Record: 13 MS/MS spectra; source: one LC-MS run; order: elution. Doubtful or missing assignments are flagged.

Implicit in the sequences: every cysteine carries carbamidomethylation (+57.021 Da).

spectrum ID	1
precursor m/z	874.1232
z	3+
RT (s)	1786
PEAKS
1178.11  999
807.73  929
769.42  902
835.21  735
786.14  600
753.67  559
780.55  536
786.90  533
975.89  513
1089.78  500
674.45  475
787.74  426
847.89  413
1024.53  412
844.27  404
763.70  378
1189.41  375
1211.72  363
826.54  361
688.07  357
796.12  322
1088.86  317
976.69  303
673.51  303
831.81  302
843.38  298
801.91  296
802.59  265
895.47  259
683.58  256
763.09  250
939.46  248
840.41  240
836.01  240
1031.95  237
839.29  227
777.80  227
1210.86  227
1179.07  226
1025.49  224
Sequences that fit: {"SLNEEAVKKDNSVHWERPQ(deam)KPK": "unlikely, 20%", "SLNEEAVKKDN(deam)SVHWERPQKPK": "unlikely, 5%"}
Same sequence; the site is what is uncertain.
Identified fragments (first sequence): 939.46 y15^2 | 1024.53 y17^2 | 683.58 y17^3 | 1210.86 y20^2 | 807.73 y20^3 | 1189.41 b20^2 | 802.59 y13-H2O^2 | 843.38 a8

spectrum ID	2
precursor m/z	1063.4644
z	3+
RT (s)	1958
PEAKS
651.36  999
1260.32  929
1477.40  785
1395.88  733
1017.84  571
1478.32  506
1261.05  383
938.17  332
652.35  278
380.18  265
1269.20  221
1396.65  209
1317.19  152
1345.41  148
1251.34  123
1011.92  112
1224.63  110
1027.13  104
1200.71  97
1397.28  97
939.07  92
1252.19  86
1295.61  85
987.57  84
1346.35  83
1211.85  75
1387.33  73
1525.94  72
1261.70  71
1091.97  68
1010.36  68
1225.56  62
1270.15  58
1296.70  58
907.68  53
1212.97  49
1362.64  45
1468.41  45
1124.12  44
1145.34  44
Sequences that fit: {"HPYTGPSCSQ(deam)VVPVCRPNPCQN(deam)GATCSR": "unlikely, 25%", "HPYTGPSCSQVVPVCRPNPCQ(deam)N(deam)GATCSR": "unlikely, 20%", "HPYTGPSCSQVVPVCRPN(deam)PCQN(deam)GATCSR": "unlikely, 20%"}
Same sequence; the site is what is uncertain.
Identified fragments (first sequence): 651.36 y6 | 1362.64 y12 | 938.17 y16^2 | 1145.34 y20^2 | 1317.19 y23^2 | 1395.88 y25^2 | 1477.40 y26^2 | 1017.84 y27^3 | 1211.85 b21^2 | 1387.33 y25-H2O^2 | 1011.92 y27-H2O^3 | 380.18 b3-H2O | 1010.36 b18-H2O^2 | 987.57 y17^2 or b9 | 1345.41 y24^2 or y12-NH3 | 652.35 y6 13C

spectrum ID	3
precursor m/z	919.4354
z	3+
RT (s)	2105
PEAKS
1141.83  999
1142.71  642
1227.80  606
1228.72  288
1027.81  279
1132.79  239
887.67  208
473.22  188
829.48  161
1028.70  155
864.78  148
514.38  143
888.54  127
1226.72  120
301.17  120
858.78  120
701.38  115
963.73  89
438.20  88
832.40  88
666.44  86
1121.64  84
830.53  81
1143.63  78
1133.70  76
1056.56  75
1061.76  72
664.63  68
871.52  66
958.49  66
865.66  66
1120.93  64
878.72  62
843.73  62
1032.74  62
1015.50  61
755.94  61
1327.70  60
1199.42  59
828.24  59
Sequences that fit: {"YHGDPMPCPKEDTPNSVWEPAKAK isolated at M+2": "probable, 90%"}
Identified fragments: 514.38 y5 | 829.48 y7 | 1015.50 y9 | 1226.72 y11 | 1327.70 y12 | 664.63 y12^2 | 1027.81 y18^2 | 1141.83 y20^2 | 1199.42 y21^2 | 1227.80 y22^2 | 301.17 b2 | 473.22 b4 | 701.38 b6 | 958.49 b8 | 963.73 b17^2 | 1056.56 b18^2 | 1120.93 b19^2 | 1132.79 y20-H2O^2 | 858.78 y23-H2O^3 or y23-NH3^3 | 830.53 y7 13C

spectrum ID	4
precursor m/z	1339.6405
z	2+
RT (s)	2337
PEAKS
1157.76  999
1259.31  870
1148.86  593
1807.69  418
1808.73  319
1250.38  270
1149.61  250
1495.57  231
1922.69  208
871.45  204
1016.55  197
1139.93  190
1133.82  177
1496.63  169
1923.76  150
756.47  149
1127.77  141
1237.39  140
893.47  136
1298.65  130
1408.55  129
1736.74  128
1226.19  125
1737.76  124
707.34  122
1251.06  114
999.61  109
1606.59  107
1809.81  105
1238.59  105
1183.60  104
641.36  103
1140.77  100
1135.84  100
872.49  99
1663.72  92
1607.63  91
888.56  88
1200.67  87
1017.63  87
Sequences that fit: {"VQWKVDN(deam)ALQSGNSQESVTEQDSK": "possible, 45%", "VQWKVDNALQ(deam)SGNSQESVTEQDSK": "possible, 40%"}
Same sequence; the site is what is uncertain.
Identified fragments (first sequence): 707.34 y6 | 893.47 y8 | 1237.39 y11 | 1408.55 y13 | 1495.57 y14 | 1736.74 y16 | 1807.69 y17 | 1922.69 y18 | 1226.19 y22^2 | 641.36 b5 | 756.47 b6 | 871.45 b7 | 1183.60 b10 | 1606.59 y15-NH3 | 872.49 b7 13C | 1496.63 y14 13C | 1607.63 y15-NH3 13C | 1737.76 y16 13C | 1808.73 y17 13C | 1923.76 y18 13C

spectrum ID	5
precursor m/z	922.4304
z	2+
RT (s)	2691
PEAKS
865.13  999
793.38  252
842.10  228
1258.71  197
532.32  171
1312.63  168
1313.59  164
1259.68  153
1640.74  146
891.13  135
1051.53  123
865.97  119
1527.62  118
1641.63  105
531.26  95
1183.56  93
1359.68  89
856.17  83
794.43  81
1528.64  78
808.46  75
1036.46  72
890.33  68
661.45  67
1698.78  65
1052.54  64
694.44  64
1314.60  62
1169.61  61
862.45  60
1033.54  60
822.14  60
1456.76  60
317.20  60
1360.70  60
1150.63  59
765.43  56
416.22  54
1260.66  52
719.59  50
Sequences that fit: {"DSGRDYVS(fo)QFEGSALGK": "probable, 90%"}
Identified fragments: 317.20 y3 | 532.32 y6 | 661.45 y7 | 808.46 y8 | 1051.53 y10 | 1150.63 y11 | 865.13 y16^2 | 416.22 b4 | 531.26 b5 | 694.44 b6 | 793.38 b7 | 1036.46 b9 | 1183.56 b10 | 1312.63 b11 | 1456.76 b13 | 1527.62 b14 | 1640.74 b15 | 1033.54 y10-H2O | 856.17 y16-H2O^2 | 890.33 b8-H2O | 765.43 a7 | 794.43 b7 13C | 1052.54 y10 13C | 1528.64 b14 13C | 1641.63 b15 13C

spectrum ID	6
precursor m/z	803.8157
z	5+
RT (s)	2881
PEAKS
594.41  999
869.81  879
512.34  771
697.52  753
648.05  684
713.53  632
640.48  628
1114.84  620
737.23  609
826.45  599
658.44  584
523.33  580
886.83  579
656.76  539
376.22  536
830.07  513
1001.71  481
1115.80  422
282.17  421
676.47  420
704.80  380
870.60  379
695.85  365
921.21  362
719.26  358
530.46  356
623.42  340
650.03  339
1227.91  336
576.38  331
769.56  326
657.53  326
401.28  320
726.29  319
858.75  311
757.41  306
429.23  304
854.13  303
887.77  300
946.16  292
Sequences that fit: {"SFVHLEPMSHELPCGHTQTVQAHYILN(deam)GGTLLGLKK isolated at M+1": "probable, 85%"}
Identified fragments: 886.83 y9 | 1001.71 y10 | 1114.84 y11 | 1227.91 y12 | 713.53 b6 | 648.05 b11^2 | 887.77 y9 13C | 1115.80 y11 13C

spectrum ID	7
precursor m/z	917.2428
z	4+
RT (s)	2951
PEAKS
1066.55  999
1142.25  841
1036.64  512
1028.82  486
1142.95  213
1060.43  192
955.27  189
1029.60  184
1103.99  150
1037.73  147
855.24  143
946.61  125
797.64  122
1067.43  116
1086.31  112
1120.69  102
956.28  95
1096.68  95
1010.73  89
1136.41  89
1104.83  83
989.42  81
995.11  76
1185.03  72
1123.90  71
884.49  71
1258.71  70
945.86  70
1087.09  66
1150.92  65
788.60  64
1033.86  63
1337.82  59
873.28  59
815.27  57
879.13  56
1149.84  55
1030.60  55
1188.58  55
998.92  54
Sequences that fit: {"IQNILTEEPKVTQVYAENGTVLQGSTVASVYKGK isolated at M+1": "likely, 70%", "IQNILTEEPKVTQVYAEN(deam)GTVLQGSTVASVYKGK": "unlikely, 10%"}
Either deamidation, or the instrument picked a heavier isotope.
Identified fragments (first sequence): 1096.68 y11 | 1337.82 y13 | 855.24 y17^2 | 955.27 y19^2 | 1036.64 y20^2 | 1086.31 y21^2 | 1028.82 y29^3 | 1066.55 y30^3 | 1103.99 y31^3 | 1142.25 y32^3 | 797.64 b14^2 | 879.13 b15^2

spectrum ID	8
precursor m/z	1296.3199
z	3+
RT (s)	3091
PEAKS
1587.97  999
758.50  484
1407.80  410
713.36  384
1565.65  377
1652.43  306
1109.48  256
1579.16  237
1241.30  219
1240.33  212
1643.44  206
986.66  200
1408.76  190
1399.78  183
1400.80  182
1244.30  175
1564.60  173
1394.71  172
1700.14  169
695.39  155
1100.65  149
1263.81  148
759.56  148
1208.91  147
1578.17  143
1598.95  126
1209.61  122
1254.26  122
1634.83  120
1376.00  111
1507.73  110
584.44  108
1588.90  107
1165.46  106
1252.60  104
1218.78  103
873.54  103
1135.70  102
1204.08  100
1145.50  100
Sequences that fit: {"SFVHLEPMSHELPCGHTQ(deam)TVQAHYILN(deam)GGTLLGLK": "possible, 55%", "SFVHLEPMSHELPCGHTQTVQ(deam)AHYILN(deam)GGTLLGLK": "unlikely, 10%"}
Same sequence; the site is what is uncertain.
Identified fragments (first sequence): 758.50 y8 | 873.54 y9 | 986.66 y10 | 1399.78 y13 | 1598.95 y15 | 1587.97 y29^2 | 1652.43 y30^2 | 584.44 b5 | 713.36 b6 | 1165.46 b10 | 1407.80 b12 | 1145.50 b20^2 | 1208.91 b21^2 | 1394.71 b24^2 | 1507.73 b26^2 | 1565.65 b27^2 | 1643.44 y30-H2O^2 | 695.39 b6-H2O | 759.56 y8 13C | 1400.80 y13 13C | 1408.76 b12 13C

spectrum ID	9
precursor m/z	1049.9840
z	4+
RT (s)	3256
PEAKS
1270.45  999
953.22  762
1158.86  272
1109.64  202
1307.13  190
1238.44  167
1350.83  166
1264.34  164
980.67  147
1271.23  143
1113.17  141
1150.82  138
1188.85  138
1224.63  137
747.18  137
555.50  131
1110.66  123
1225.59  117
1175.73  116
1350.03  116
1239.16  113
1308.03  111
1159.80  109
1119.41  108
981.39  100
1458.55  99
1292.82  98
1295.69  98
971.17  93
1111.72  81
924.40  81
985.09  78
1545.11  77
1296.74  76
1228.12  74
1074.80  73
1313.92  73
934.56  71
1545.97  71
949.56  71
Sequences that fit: {"FLEPFDIDDHQQVHCPYDQLQIYAN(deam)GKNIGEFCGK": "probable, 85%"}
Identified fragments: 924.40 y8 | 1109.64 y10 | 555.50 y10^2 | 1224.63 y11 | 1295.69 y12 | 1458.55 y13 | 971.17 y17^2 | 1158.86 y20^2 | 1238.44 y21^2 | 1307.13 y22^2 | 1188.85 y30^3 | 1350.83 y34^3 | 1313.92 b21^2 | 949.56 a8 | 1110.66 y10 13C | 1225.59 y11 13C | 1296.74 y12 13C

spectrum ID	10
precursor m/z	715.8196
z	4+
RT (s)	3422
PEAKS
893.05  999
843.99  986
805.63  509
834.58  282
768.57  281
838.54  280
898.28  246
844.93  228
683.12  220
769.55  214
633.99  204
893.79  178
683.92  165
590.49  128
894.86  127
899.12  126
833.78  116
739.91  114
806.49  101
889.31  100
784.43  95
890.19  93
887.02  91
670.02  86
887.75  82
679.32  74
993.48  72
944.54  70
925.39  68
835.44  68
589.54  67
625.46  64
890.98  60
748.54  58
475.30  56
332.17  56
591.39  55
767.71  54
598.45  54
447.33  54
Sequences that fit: {"SPFN(deam)NRWYQMGIVSWGEGCDRDGK": "unlikely, 35%", "SPFNNRWYQ(deam)MGIVSWGEGCDRDGK": "unlikely, 30%", "SPFNN(deam)RWYQMGIVSWGEGCDRDGK": "unlikely, 25%"}
Same sequence; the site is what is uncertain.
Identified fragments (first sequence): 475.30 y4 | 993.48 y9 | 633.99 y11^2 | 768.57 y14^2 | 833.78 y15^2 | 898.28 y16^2 | 805.63 y20^3 | 843.99 y21^3 | 893.05 y22^3 | 332.17 b3 | 447.33 b4 | 748.54 b12^2 | 590.49 y10^2 or y5 | 683.12 y12^2 or b11-H2O^2

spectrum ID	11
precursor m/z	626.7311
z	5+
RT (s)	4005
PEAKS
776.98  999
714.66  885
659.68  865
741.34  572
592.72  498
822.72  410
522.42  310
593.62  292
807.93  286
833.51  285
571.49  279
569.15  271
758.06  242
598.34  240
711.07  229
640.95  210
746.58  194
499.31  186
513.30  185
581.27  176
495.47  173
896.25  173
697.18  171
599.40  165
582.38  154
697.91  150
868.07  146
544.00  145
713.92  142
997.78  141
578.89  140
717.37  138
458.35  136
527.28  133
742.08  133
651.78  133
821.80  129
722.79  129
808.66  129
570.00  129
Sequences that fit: no confident match

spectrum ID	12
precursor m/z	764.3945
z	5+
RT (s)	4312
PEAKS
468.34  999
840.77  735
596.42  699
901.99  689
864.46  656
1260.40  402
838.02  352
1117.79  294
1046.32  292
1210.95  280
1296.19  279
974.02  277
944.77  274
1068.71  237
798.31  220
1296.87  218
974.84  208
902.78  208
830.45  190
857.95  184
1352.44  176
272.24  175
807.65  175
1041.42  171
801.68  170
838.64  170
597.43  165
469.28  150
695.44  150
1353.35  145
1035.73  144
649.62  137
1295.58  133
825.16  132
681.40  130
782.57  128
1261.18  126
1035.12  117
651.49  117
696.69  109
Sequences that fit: {"VFQYIDLHQDEFVQTLKEWVAIESDSVQPVPR isolated at M+2": "probable, 85%"}
Identified fragments: 272.24 y2 | 468.34 y4 | 596.42 y5 | 695.44 y6 | 782.57 y7 | 649.62 y12^2 | 651.49 b5 | 1117.79 b18^2 | 1210.95 b19^2 | 807.65 b19^3 | 1260.40 b20^2 | 840.77 b20^3 | 1295.58 b21^2 | 864.46 b21^3 | 1352.44 b22^2 | 901.99 b22^3 | 1041.42 b26^3 | 974.02 b24^3 or y25-H2O^3 | 469.28 y4 13C | 597.43 y5 13C

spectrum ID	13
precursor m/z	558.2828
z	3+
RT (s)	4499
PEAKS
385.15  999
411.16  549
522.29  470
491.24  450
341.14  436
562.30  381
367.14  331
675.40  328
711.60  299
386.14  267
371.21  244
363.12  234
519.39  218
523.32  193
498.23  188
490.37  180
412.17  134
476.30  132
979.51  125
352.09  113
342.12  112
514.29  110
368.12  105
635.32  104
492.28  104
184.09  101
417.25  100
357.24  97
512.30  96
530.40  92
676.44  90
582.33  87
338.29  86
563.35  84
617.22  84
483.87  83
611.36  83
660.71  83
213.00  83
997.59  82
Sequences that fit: {"SYTVAIAGYALAQMGR isolated at M+1": "probable, 90%"}
Identified fragments: 363.12 y3 | 491.24 y4 | 562.30 y5 | 675.40 y6 | 338.29 y6^2 | 483.87 y9^2 | 519.39 y10^2 | 611.36 y12^2 | 660.71 y13^2 | 711.60 y14^2 | 352.09 b3 | 522.29 b5 | 635.32 b6 | 997.59 b10 | 979.51 b10-H2O | 490.37 b10-H2O^2 | 582.33 b12-H2O^2 | 492.28 y4 13C | 523.32 b5 13C | 563.35 y5 13C | 676.44 y6 13C

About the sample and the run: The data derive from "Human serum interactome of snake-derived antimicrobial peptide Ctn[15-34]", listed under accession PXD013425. In terms of species, the sample is from Homo sapiens. Cleavage enzyme: trypsin. The fragmentation method was CID, and the measurements were made on LTQ Orbitrap Velos. Fragment m/z values are accurate only to about 0.5.